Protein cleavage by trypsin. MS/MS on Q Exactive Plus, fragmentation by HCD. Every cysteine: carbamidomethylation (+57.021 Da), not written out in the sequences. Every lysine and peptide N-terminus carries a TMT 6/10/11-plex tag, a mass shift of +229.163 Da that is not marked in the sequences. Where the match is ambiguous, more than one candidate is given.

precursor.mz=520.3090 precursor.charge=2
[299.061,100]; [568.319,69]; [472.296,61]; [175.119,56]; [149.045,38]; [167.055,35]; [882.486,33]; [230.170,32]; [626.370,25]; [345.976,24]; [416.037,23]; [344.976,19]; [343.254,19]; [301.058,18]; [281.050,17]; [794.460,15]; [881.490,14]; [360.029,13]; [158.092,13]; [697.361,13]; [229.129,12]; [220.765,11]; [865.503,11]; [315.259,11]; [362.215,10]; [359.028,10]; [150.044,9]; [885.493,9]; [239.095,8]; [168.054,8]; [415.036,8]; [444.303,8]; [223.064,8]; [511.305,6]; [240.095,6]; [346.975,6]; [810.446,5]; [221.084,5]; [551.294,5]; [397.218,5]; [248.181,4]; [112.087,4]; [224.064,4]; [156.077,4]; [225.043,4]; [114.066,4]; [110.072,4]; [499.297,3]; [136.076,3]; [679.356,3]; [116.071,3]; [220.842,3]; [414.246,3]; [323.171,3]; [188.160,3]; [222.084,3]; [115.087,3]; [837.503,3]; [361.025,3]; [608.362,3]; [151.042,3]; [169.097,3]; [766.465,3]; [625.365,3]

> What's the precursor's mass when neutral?
By the relation M = (m/z − 1.00728) × 2, M is 1038.603 Da.

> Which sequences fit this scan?
* LEPGPAAR - secure, 99%

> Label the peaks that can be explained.
112.087 -> R-NH3 immonium, 158.092 -> y1-NH3, 175.119 -> y1, 229.129 -> y2-NH3, 230.170 -> intact tag, 315.259 -> a1, 323.171 -> int PGPA, 343.254 -> b1, 397.218 -> y4-NH3, 414.246 -> y4, 444.303 -> a2, 472.296 -> b2, 511.305 -> precursor-H2O++, 551.294 -> y6-NH3, 568.319 -> y6, 608.362 -> b4-H2O, 626.370 -> b4, 679.356 -> y7-H2O, 697.361 -> y7, 766.465 -> a6, 794.460 -> b6, 837.503 -> a7, 865.503 -> b7

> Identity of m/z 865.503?
The ion b7 accounts for m/z 865.503: the first 7 residues (LEPGPAA), charge 1+.

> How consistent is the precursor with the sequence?
theoretical_mz=520.3085; error=+0.9 ppm.